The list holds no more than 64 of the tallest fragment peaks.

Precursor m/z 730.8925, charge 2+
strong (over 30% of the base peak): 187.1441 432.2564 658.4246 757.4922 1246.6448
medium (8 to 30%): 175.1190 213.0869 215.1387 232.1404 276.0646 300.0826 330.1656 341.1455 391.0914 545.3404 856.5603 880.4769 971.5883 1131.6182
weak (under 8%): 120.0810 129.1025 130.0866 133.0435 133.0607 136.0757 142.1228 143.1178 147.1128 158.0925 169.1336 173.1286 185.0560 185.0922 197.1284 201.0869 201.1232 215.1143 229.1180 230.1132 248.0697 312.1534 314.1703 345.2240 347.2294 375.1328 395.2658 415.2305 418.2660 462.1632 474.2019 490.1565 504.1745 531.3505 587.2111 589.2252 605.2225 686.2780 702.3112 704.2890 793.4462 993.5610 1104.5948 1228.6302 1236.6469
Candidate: TLDC(+57.02)DVVLISIGR
P(correct): 50%
Other candidates: TIDC(+57.02)DVVLISIGR - 50%
Leucine and isoleucine cannot be told apart here.
Neutral mass: 1459.770 Da
Peaks accounted for (first sequence): y1 = 175.1190 | y2 = 232.1404 | y3 = 345.2240 | y4 = 432.2564 | y5 = 545.3404 | y6 = 658.4246 | y7 = 757.4922 | y8 = 856.5603 | y9 = 971.5883 | y10 = 1131.6182 | y11 = 1246.6448 | b2 = 215.1387 | b3 = 330.1656 | b5 = 605.2225 | b6 = 704.2890 | y1-NH3 = 158.0925 | y2-NH3 = 215.1143 | y4-NH3 = 415.2305 | y11-H2O = 1228.6302 | b2-H2O = 197.1284 | b3-H2O = 312.1534 | b5-H2O = 587.2111 | b6-H2O = 686.2780 | a2 = 187.1441 | IS-CO internal = 173.1286 | IS internal = 201.1232 | LD internal = 229.1180 | DC(+57.02)-CO internal = 248.0697 | DC(+57.02) internal = 276.0646 | DVV internal = 314.1703 | C(+57.02)DV internal = 375.1328 | DC(+57.02)D internal = 391.0914 | C(+57.02)DVV internal = 474.2019 | DC(+57.02)DV internal = 490.1565 | LDC(+57.02)D internal = 504.1745 | imm. C(cam) = 133.0435

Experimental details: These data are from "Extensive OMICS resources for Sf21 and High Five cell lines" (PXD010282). The study's record names Spodoptera frugiperda and Trichoplusia ni. Conditions of this sample: strain: Sf21; material: cells; extract: tryptic peptides, high pH reversed-phase prefractionated; method: MaxQuant Andromeda peak list, HCD FTMS. Digestion: trypsin. Note that fragments of known charge are reported as if singly charged.